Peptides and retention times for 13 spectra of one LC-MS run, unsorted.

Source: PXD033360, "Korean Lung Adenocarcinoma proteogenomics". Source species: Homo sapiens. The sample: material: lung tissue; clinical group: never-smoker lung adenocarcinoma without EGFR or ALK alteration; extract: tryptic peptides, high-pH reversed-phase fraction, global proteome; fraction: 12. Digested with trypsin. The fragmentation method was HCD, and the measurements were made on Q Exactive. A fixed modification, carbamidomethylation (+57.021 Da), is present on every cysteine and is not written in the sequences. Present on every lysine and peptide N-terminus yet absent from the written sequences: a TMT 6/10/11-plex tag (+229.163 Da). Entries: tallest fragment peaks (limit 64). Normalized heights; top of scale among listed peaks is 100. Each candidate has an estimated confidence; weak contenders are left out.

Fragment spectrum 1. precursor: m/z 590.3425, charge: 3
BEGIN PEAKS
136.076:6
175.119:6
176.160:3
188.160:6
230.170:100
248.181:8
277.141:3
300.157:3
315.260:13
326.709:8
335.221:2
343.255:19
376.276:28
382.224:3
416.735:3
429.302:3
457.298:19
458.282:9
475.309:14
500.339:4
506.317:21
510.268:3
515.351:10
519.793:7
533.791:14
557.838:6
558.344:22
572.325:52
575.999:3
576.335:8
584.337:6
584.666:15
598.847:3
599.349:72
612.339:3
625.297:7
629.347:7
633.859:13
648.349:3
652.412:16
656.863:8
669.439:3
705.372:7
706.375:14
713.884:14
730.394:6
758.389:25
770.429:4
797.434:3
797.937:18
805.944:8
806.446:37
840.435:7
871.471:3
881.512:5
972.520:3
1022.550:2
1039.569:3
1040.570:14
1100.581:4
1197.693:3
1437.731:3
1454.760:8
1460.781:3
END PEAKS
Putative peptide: LNN[Deamidated]GEITQHRK, probability 0.99
Ions assigned:
BEGIN PEAKS
136.076:6 none
175.119:6 none
176.160:3 none
188.160:6 none
230.170:100 cleaved tag
248.181:8 none
277.141:3 none
300.157:3 int GEI
315.260:13 a_1
326.709:8 y_3-17(2+)
335.221:2 y_3(2+)
343.255:19 b_1
376.276:28 y_1
382.224:3 none
416.735:3 none
429.302:3 a_2
457.298:19 b_2
458.282:9 none
475.309:14 none
500.339:4 none
506.317:21 y_6(2+)
510.268:3 none
515.351:10 y_2-17
519.793:7 none
533.791:14 none
557.838:6 none
558.344:22 none
572.325:52 b_3
575.999:3 none
576.335:8 none
584.337:6 prec-18(3+)
584.666:15 prec-17(3+)
598.847:3 none
599.349:72 y_8(2+)
612.339:3 none
625.297:7 none
629.347:7 b_4
633.859:13 none
648.349:3 y_9-17(2+)
652.412:16 y_3-17
656.863:8 y_9(2+)
669.439:3 y_3
705.372:7 y_10-17(2+)
706.375:14 none
713.884:14 y_10(2+)
730.394:6 a_5
758.389:25 b_5
770.429:4 none
797.434:3 none
797.937:18 none
805.944:8 none
806.446:37 none
840.435:7 none
871.471:3 b_6
881.512:5 y_5-17
972.520:3 b_7
1022.550:2 none
1039.569:3 none
1040.570:14 none
1100.581:4 b_8
1197.693:3 y_8
1437.731:3 none
1454.760:8 none
1460.781:3 none
END PEAKS
RT (min): 70.6

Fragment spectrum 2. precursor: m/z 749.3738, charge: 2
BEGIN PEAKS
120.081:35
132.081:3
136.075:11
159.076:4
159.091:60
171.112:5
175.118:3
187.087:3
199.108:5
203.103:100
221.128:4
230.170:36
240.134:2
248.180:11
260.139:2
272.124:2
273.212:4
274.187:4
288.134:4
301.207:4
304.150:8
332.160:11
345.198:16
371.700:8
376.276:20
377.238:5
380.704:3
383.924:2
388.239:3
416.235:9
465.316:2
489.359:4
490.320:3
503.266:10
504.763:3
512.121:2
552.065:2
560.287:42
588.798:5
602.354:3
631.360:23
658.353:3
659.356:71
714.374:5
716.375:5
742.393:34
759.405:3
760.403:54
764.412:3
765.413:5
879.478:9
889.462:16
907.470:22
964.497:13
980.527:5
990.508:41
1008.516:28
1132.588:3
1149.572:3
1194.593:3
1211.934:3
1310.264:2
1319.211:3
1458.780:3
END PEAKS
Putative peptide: DASGVTFTWTPS, probability 0.99
Ions assigned:
BEGIN PEAKS
120.081:35 immonium F
132.081:3 none
136.075:11 none
159.076:4 int AS
159.091:60 immonium W
171.112:5 int TP-28
175.118:3 none
187.087:3 none
199.108:5 int TP
203.103:100 y_2
221.128:4 none
230.170:36 cleaved tag
240.134:2 none
248.180:11 none
260.139:2 int TW-28
272.124:2 none
273.212:4 none
274.187:4 none
288.134:4 int TW
301.207:4 none
304.150:8 y_3
332.160:11 none
345.198:16 b_1
371.700:8 none
376.276:20 none
377.238:5 none
380.704:3 none
383.924:2 none
388.239:3 a_2
416.235:9 b_2
465.316:2 none
489.359:4 none
490.320:3 none
503.266:10 b_3
504.763:3 none
512.121:2 none
552.065:2 none
560.287:42 b_4
588.798:5 none
602.354:3 none
631.360:23 a_5
658.353:3 none
659.356:71 b_5
714.374:5 none
716.375:5 none
742.393:34 b_6-18
759.405:3 none
760.403:54 b_6
764.412:3 none
765.413:5 none
879.478:9 a_7
889.462:16 b_7-18
907.470:22 b_7
964.497:13 none
980.527:5 a_8
990.508:41 b_8-18
1008.516:28 b_8
1132.588:3 none
1149.572:3 none
1194.593:3 b_9
1211.934:3 none
1310.264:2 none
1319.211:3 none
1458.780:3 none
END PEAKS
RT (min): 155.9

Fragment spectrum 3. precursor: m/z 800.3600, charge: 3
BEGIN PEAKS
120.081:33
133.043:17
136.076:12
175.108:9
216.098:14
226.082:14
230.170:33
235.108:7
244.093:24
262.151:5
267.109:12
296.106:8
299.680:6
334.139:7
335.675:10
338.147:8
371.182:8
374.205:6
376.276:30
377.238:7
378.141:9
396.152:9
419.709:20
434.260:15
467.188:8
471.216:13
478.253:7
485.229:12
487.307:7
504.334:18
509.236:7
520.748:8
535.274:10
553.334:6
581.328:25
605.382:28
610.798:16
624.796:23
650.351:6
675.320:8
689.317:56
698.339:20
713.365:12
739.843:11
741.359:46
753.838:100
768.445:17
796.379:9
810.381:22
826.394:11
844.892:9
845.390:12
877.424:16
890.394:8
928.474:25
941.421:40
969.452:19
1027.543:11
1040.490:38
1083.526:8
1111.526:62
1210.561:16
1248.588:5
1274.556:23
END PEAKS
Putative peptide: FGFCPMAAHEEICTTNEGV, probability 0.99
Ions assigned:
BEGIN PEAKS
120.081:33 immonium F
133.043:17 immonium C(cam)
136.076:12 none
175.108:9 y_2
216.098:14 int TN
226.082:14 int NE-18
230.170:33 cleaved tag
235.108:7 none
244.093:24 int NE
262.151:5 none
267.109:12 int HE
296.106:8 none
299.680:6 none
334.139:7 none
335.675:10 none
338.147:8 int AHE
371.182:8 none
374.205:6 none
376.276:30 none
377.238:7 b_1
378.141:9 int HEE-18
396.152:9 int HEE
419.709:20 none
434.260:15 b_2
467.188:8 int AHEE
471.216:13 none
478.253:7 none
485.229:12 none
487.307:7 none
504.334:18 none
509.236:7 int HEEI
520.748:8 none
535.274:10 none
553.334:6 a_3
581.328:25 b_3
605.382:28 none
610.798:16 none
624.796:23 b_9(2+)
650.351:6 none
675.320:8 none
689.317:56 b_10(2+)
698.339:20 none
713.365:12 a_4
739.843:11 none
741.359:46 b_4
753.838:100 b_11(2+)
768.445:17 none
796.379:9 none
810.381:22 b_12(2+)
826.394:11 none
844.892:9 none
845.390:12 none
877.424:16 none
890.394:8 b_13(2+)
928.474:25 none
941.421:40 none
969.452:19 b_6
1027.543:11 none
1040.490:38 b_7
1083.526:8 a_8
1111.526:62 b_8
1210.561:16 none
1248.588:5 b_9
1274.556:23 none
END PEAKS
RT (min): 148.1

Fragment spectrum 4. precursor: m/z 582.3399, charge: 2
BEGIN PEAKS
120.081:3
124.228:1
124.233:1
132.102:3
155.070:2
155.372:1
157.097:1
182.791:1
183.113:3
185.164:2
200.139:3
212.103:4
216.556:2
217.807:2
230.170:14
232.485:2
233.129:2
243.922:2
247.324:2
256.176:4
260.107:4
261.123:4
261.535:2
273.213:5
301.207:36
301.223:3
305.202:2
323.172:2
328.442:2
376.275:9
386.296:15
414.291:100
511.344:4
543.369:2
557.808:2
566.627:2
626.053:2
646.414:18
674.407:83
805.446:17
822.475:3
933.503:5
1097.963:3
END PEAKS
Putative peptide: AIPYMQVI, probability 0.99
Ions assigned:
BEGIN PEAKS
120.081:3 none
124.228:1 none
124.233:1 none
132.102:3 y_1
155.070:2 none
155.372:1 none
157.097:1 none
182.791:1 none
183.113:3 none
185.164:2 none
200.139:3 none
212.103:4 none
216.556:2 none
217.807:2 none
230.170:14 cleaved tag
232.485:2 none
233.129:2 int PY-28
243.922:2 none
247.324:2 none
256.176:4 none
260.107:4 int MQ
261.123:4 int PY
261.535:2 none
273.213:5 a_1
301.207:36 b_1
301.223:3 none
305.202:2 none
323.172:2 none
328.442:2 none
376.275:9 none
386.296:15 a_2
414.291:100 b_2
511.344:4 b_3
543.369:2 none
557.808:2 none
566.627:2 none
626.053:2 none
646.414:18 a_4
674.407:83 b_4
805.446:17 b_5
822.475:3 none
933.503:5 b_6
1097.963:3 none
END PEAKS
RT (min): 166.4

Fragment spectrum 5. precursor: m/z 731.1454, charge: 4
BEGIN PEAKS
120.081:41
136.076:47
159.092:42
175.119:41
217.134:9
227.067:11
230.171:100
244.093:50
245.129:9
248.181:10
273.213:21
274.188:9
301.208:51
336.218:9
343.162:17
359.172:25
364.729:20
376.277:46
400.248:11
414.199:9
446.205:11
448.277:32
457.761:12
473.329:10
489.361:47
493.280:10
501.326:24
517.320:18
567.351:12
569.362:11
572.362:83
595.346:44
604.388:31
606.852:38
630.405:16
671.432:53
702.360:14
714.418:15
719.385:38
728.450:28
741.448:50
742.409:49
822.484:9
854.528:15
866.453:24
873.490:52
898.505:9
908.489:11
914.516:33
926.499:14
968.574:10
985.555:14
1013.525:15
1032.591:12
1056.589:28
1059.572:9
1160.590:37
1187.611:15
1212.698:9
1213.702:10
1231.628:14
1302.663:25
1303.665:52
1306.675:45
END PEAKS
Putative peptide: TGIAVGADAAYVFEDPFNIHDLK, probability 0.90
Ions assigned:
BEGIN PEAKS
120.081:41 immonium F
136.076:47 immonium Y
159.092:42 none
175.119:41 none
217.134:9 none
227.067:11 none
230.171:100 cleaved tag
244.093:50 int GAD
245.129:9 none
248.181:10 none
273.213:21 none
274.188:9 none
301.208:51 none
336.218:9 none
343.162:17 int VGAD
359.172:25 int PFN
364.729:20 none
376.277:46 y_1
400.248:11 none
414.199:9 none
446.205:11 none
448.277:32 none
457.761:12 none
473.329:10 a_3
489.361:47 y_2
493.280:10 none
501.326:24 b_3
517.320:18 none
567.351:12 none
569.362:11 none
572.362:83 b_4
595.346:44 none
604.388:31 y_3
606.852:38 y_8(2+)
630.405:16 none
671.432:53 b_5
702.360:14 none
714.418:15 none
719.385:38 none
728.450:28 b_6
741.448:50 y_4
742.409:49 none
822.484:9 none
854.528:15 y_5
866.453:24 none
873.490:52 none
898.505:9 none
908.489:11 none
914.516:33 b_8
926.499:14 none
968.574:10 y_6
985.555:14 b_9
1013.525:15 none
1032.591:12 none
1056.589:28 b_10
1059.572:9 none
1160.590:37 none
1187.611:15 none
1212.698:9 y_8
1213.702:10 y_8 13C
1231.628:14 none
1302.663:25 none
1303.665:52 none
1306.675:45 none
END PEAKS
RT (min): 165.1

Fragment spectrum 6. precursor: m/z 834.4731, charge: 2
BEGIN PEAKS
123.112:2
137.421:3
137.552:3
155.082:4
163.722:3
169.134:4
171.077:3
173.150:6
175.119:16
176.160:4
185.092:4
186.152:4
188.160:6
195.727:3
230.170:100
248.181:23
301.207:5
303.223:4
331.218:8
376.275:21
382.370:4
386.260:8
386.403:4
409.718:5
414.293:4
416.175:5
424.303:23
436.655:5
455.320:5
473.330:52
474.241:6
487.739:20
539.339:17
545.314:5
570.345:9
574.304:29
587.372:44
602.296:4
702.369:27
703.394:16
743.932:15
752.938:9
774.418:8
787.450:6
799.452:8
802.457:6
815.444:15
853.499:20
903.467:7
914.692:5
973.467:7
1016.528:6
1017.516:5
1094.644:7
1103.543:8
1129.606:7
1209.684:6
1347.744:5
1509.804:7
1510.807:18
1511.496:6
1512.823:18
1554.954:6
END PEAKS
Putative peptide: TQDQISNIKY, probability 0.99
Ions assigned:
BEGIN PEAKS
123.112:2 none
137.421:3 none
137.552:3 none
155.082:4 none
163.722:3 none
169.134:4 none
171.077:3 none
173.150:6 none
175.119:16 none
176.160:4 none
185.092:4 none
186.152:4 none
188.160:6 none
195.727:3 none
230.170:100 cleaved tag
248.181:23 none
301.207:5 none
303.223:4 a_1
331.218:8 b_1
376.275:21 none
382.370:4 none
386.260:8 none
386.403:4 none
409.718:5 none
414.293:4 none
416.175:5 none
424.303:23 none
436.655:5 none
455.320:5 none
473.330:52 none
474.241:6 none
487.739:20 none
539.339:17 y_2
545.314:5 none
570.345:9 none
574.304:29 b_3
587.372:44 none
602.296:4 none
702.369:27 b_4
703.394:16 none
743.932:15 b_9(2+)
752.938:9 none
774.418:8 none
787.450:6 a_5
799.452:8 none
802.457:6 none
815.444:15 b_5
853.499:20 y_5
903.467:7 none
914.692:5 none
973.467:7 none
1016.528:6 b_7
1017.516:5 none
1094.644:7 y_7
1103.543:8 none
1129.606:7 b_8
1209.684:6 y_8
1347.744:5 none
1509.804:7 none
1510.807:18 none
1511.496:6 none
1512.823:18 none
1554.954:6 none
END PEAKS
RT (min): 111.2

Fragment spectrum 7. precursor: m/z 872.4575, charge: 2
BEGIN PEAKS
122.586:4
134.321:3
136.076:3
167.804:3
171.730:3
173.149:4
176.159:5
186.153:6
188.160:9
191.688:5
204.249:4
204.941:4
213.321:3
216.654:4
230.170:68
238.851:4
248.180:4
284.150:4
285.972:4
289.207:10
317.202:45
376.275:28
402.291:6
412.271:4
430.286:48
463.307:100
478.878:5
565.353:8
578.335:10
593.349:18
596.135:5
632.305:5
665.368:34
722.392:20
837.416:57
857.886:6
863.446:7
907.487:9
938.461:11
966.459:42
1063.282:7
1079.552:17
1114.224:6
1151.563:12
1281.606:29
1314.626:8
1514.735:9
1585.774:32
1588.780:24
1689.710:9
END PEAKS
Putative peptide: SLYEDEISDSK, probability 0.99
Ions assigned:
BEGIN PEAKS
122.586:4 none
134.321:3 none
136.076:3 immonium Y
167.804:3 none
171.730:3 none
173.149:4 none
176.159:5 none
186.153:6 none
188.160:9 none
191.688:5 none
204.249:4 none
204.941:4 none
213.321:3 none
216.654:4 none
230.170:68 cleaved tag
238.851:4 none
248.180:4 none
284.150:4 none
285.972:4 none
289.207:10 a_1
317.202:45 b_1
376.275:28 y_1
402.291:6 a_2
412.271:4 b_2-18
430.286:48 b_2
463.307:100 y_2
478.878:5 none
565.353:8 a_3
578.335:10 y_3
593.349:18 b_3
596.135:5 none
632.305:5 none
665.368:34 y_4
722.392:20 b_4
837.416:57 b_5
857.886:6 none
863.446:7 prec-18(2+)
907.487:9 y_6
938.461:11 a_6
966.459:42 b_6
1063.282:7 none
1079.552:17 b_7
1114.224:6 none
1151.563:12 y_8
1281.606:29 b_9
1314.626:8 y_9
1514.735:9 none
1585.774:32 none
1588.780:24 none
1689.710:9 none
END PEAKS
RT (min): 116.5

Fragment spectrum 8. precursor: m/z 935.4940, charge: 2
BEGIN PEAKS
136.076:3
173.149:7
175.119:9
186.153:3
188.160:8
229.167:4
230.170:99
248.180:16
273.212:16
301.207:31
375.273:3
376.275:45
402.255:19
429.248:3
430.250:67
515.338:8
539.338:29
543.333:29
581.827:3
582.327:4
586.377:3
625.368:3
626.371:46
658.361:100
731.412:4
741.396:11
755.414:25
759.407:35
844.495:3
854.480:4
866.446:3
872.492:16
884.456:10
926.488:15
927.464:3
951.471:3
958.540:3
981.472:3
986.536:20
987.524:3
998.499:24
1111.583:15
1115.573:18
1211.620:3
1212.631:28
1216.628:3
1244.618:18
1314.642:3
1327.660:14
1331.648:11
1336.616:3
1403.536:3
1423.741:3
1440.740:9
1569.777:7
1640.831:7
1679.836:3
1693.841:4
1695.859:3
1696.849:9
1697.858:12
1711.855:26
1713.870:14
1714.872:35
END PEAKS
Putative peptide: AELDTLNEESYK, probability 0.99
Ions assigned:
BEGIN PEAKS
136.076:3 immonium Y
173.149:7 none
175.119:9 none
186.153:3 none
188.160:8 none
229.167:4 none
230.170:99 cleaved tag
248.180:16 none
273.212:16 a_1
301.207:31 b_1
375.273:3 none
376.275:45 y_1
402.255:19 a_2
429.248:3 none
430.250:67 b_2
515.338:8 a_3
539.338:29 y_2
543.333:29 b_3
581.827:3 none
582.327:4 none
586.377:3 none
625.368:3 none
626.371:46 y_3
658.361:100 b_4
731.412:4 a_5
741.396:11 b_5-18
755.414:25 y_4
759.407:35 b_5
844.495:3 a_6
854.480:4 b_6-18
866.446:3 y_5-18
872.492:16 b_6
884.456:10 y_5
926.488:15 prec-18(2+)
927.464:3 none
951.471:3 none
958.540:3 a_7
981.472:3 y_6-17
986.536:20 b_7
987.524:3 none
998.499:24 y_6
1111.583:15 y_7
1115.573:18 b_8
1211.620:3 none
1212.631:28 y_8
1216.628:3 a_9
1244.618:18 b_9
1314.642:3 none
1327.660:14 y_9
1331.648:11 b_10
1336.616:3 none
1403.536:3 none
1423.741:3 none
1440.740:9 y_10
1569.777:7 y_11
1640.831:7 none
1679.836:3 none
1693.841:4 none
1695.859:3 none
1696.849:9 none
1697.858:12 none
1711.855:26 none
1713.870:14 none
1714.872:35 none
END PEAKS
RT (min): 123.9

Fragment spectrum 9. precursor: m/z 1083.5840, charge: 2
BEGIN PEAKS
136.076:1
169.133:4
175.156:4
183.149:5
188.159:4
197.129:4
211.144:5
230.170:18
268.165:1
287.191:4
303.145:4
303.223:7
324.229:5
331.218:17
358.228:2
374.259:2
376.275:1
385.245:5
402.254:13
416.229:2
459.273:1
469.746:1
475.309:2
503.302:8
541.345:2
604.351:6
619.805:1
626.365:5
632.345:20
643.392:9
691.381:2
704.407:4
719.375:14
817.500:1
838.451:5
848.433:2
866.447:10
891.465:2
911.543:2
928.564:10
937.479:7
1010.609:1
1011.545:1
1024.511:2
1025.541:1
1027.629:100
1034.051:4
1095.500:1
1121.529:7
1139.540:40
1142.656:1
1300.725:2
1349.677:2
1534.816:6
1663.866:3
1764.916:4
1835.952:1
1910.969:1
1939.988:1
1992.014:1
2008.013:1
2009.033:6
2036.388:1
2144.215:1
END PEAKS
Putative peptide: TATESFASDPILYRPVAV, probability 0.99
Ions assigned:
BEGIN PEAKS
136.076:1 immonium Y
169.133:4 int PV-28
175.156:4 none
183.149:5 int PI-28
188.159:4 none
197.129:4 int PV
211.144:5 int PI
230.170:18 cleaved tag
268.165:1 int PVA
287.191:4 none
303.145:4 none
303.223:7 a_1
324.229:5 int PIL
331.218:17 b_1
358.228:2 none
374.259:2 a_2
376.275:1 none
385.245:5 y_4
402.254:13 b_2
416.229:2 none
459.273:1 none
469.746:1 none
475.309:2 a_3
503.302:8 b_3
541.345:2 y_5
604.351:6 a_4
619.805:1 none
626.365:5 none
632.345:20 b_4
643.392:9 int PILYR
691.381:2 a_5
704.407:4 y_6
719.375:14 b_5
817.500:1 y_7
838.451:5 a_6
848.433:2 b_6-18
866.447:10 b_6
891.465:2 b_14(2+)
911.543:2 none
928.564:10 none
937.479:7 b_7
1010.609:1 y_9-17
1011.545:1 none
1024.511:2 b_8
1025.541:1 none
1027.629:100 y_9
1034.051:4 none
1095.500:1 none
1121.529:7 b_9-18
1139.540:40 b_9
1142.656:1 y_10
1300.725:2 y_12
1349.677:2 b_11
1534.816:6 y_14
1663.866:3 y_15
1764.916:4 y_16
1835.952:1 y_17
1910.969:1 none
1939.988:1 none
1992.014:1 none
2008.013:1 none
2009.033:6 none
2036.388:1 none
2144.215:1 none
END PEAKS
RT (min): 153.2

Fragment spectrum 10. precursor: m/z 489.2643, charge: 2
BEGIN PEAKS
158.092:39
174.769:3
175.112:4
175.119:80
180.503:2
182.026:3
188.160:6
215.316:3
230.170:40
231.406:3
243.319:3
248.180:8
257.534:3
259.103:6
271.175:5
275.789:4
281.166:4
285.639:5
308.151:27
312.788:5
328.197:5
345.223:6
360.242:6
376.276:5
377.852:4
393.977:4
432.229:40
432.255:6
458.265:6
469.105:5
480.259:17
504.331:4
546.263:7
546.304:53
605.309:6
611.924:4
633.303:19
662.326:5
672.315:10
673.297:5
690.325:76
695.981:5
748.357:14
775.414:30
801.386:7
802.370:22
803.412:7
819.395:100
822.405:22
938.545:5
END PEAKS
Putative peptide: SDNSGLR, probability 0.98
Ions assigned:
BEGIN PEAKS
158.092:39 y_1-17
174.769:3 none
175.112:4 none
175.119:80 y_1
180.503:2 none
182.026:3 none
188.160:6 none
215.316:3 none
230.170:40 cleaved tag
231.406:3 none
243.319:3 none
248.180:8 none
257.534:3 none
259.103:6 int NSG
271.175:5 y_2-17
275.789:4 none
281.166:4 none
285.639:5 none
308.151:27 none
312.788:5 none
328.197:5 y_3-17
345.223:6 y_3
360.242:6 none
376.276:5 none
377.852:4 none
393.977:4 none
432.229:40 b_2
432.255:6 y_4
458.265:6 none
469.105:5 none
480.259:17 prec-18(2+)
504.331:4 none
546.263:7 none
546.304:53 y_5
605.309:6 a_4
611.924:4 none
633.303:19 b_4
662.326:5 a_5
672.315:10 b_5-18
673.297:5 b_5-17
690.325:76 b_5
695.981:5 none
748.357:14 none
775.414:30 a_6
801.386:7 none
802.370:22 none
803.412:7 b_6
819.395:100 none
822.405:22 none
938.545:5 none
END PEAKS
RT (min): 48.5

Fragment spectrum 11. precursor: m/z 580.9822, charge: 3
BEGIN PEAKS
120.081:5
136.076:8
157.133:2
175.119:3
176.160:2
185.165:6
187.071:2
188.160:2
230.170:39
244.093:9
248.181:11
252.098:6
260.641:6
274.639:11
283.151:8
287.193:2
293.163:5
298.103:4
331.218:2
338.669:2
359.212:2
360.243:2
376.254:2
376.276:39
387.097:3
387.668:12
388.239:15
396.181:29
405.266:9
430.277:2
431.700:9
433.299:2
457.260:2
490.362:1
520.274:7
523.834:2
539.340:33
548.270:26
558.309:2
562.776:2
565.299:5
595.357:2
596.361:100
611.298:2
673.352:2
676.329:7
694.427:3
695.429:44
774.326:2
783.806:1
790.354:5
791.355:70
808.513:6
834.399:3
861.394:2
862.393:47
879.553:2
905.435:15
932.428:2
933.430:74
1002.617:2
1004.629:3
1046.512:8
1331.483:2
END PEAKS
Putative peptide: GTCQDAAIVGYK, probability 0.99
Ions assigned:
BEGIN PEAKS
120.081:5 none
136.076:8 immonium Y
157.133:2 none
175.119:3 none
176.160:2 none
185.165:6 none
187.071:2 int DA
188.160:2 none
230.170:39 cleaved tag
244.093:9 int QD
248.181:11 none
252.098:6 none
260.641:6 none
274.639:11 none
283.151:8 none
287.193:2 b_1
293.163:5 none
298.103:4 none
331.218:2 none
338.669:2 none
359.212:2 none
360.243:2 a_2
376.254:2 none
376.276:39 y_1
387.097:3 none
387.668:12 none
388.239:15 b_2
396.181:29 none
405.266:9 none
430.277:2 none
431.700:9 none
433.299:2 none
457.260:2 none
490.362:1 none
520.274:7 a_3
523.834:2 none
539.340:33 y_2
548.270:26 b_3
558.309:2 none
562.776:2 none
565.299:5 none
595.357:2 none
596.361:100 y_3
611.298:2 none
673.352:2 none
676.329:7 b_4
694.427:3 none
695.429:44 y_4
774.326:2 b_5-17
783.806:1 none
790.354:5 none
791.355:70 b_5
808.513:6 y_5
834.399:3 a_6
861.394:2 none
862.393:47 b_6
879.553:2 y_6
905.435:15 a_7
932.428:2 none
933.430:74 b_7
1002.617:2 none
1004.629:3 none
1046.512:8 b_8
1331.483:2 none
END PEAKS
RT (min): 107.6

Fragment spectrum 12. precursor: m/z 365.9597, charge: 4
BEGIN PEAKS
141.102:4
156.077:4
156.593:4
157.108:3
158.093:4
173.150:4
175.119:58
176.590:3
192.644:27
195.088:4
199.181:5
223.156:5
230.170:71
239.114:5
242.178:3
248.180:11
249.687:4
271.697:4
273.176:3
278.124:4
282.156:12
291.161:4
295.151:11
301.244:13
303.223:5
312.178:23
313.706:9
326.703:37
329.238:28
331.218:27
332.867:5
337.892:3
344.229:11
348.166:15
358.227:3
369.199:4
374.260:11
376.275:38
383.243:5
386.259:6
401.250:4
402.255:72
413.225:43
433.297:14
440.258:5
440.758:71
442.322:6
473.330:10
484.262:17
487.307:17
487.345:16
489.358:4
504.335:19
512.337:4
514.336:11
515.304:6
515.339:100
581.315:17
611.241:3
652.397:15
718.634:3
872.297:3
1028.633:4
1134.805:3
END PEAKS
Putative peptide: TAIHIDPATHR, probability 0.99
Ions assigned:
BEGIN PEAKS
141.102:4 none
156.077:4 none
156.593:4 y_2(2+)
157.108:3 y_1-18
158.093:4 y_1-17
173.150:4 none
175.119:58 y_1
176.590:3 none
192.644:27 none
195.088:4 none
199.181:5 none
223.156:5 none
230.170:71 cleaved tag
239.114:5 int TH
242.178:3 none
248.180:11 none
249.687:4 none
271.697:4 none
273.176:3 none
278.124:4 none
282.156:12 y_5-18(2+)
291.161:4 y_5(2+)
295.151:11 y_2-17
301.244:13 none
303.223:5 a_1
312.178:23 y_2
313.706:9 none
326.703:37 b_4(2+)
329.238:28 none
331.218:27 b_1
332.867:5 none
337.892:3 none
344.229:11 none
348.166:15 none
358.227:3 none
369.199:4 none
374.260:11 a_2
376.275:38 none
383.243:5 b_5(2+)
386.259:6 none
401.250:4 none
402.255:72 b_2
413.225:43 y_3
433.297:14 none
440.258:5 none
440.758:71 b_6(2+)
442.322:6 none
473.330:10 none
484.262:17 y_4
487.307:17 none
487.345:16 a_3
489.358:4 none
504.335:19 none
512.337:4 none
514.336:11 none
515.304:6 none
515.339:100 b_3
581.315:17 y_5
611.241:3 none
652.397:15 b_4
718.634:3 none
872.297:3 none
1028.633:4 none
1134.805:3 none
END PEAKS
RT (min): 68.4

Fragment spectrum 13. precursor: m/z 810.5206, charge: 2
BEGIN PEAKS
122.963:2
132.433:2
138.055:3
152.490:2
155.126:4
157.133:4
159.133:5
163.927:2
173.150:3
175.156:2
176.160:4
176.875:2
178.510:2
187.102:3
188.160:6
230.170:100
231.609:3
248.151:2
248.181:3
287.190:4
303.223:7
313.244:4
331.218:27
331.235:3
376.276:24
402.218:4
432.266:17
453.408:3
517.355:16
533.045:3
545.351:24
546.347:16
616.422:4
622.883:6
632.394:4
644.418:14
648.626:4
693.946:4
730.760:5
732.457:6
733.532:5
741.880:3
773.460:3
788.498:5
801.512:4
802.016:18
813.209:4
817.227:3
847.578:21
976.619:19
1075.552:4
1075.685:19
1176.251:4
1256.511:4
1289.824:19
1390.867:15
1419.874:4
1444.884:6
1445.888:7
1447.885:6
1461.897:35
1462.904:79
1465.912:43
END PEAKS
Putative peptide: TTLVENKK, probability 0.99
Ions assigned:
BEGIN PEAKS
122.963:2 none
132.433:2 none
138.055:3 none
152.490:2 none
155.126:4 none
157.133:4 none
159.133:5 none
163.927:2 none
173.150:3 none
175.156:2 none
176.160:4 none
176.875:2 none
178.510:2 none
187.102:3 none
188.160:6 none
230.170:100 cleaved tag
231.609:3 none
248.151:2 none
248.181:3 none
287.190:4 none
303.223:7 a_1
313.244:4 none
331.218:27 b_1
331.235:3 none
376.276:24 y_1
402.218:4 none
432.266:17 b_2
453.408:3 none
517.355:16 a_3
533.045:3 none
545.351:24 b_3
546.347:16 none
616.422:4 a_4
622.883:6 b_7(2+)
632.394:4 none
644.418:14 b_4
648.626:4 none
693.946:4 none
730.760:5 none
732.457:6 none
733.532:5 y_2
741.880:3 none
773.460:3 b_5
788.498:5 none
801.512:4 prec-18(2+)
802.016:18 none
813.209:4 none
817.227:3 none
847.578:21 y_3
976.619:19 y_4
1075.552:4 none
1075.685:19 y_5
1176.251:4 none
1256.511:4 none
1289.824:19 y_7
1390.867:15 none
1419.874:4 none
1444.884:6 none
1445.888:7 none
1447.885:6 none
1461.897:35 none
1462.904:79 none
1465.912:43 none
END PEAKS
RT (min): 85.3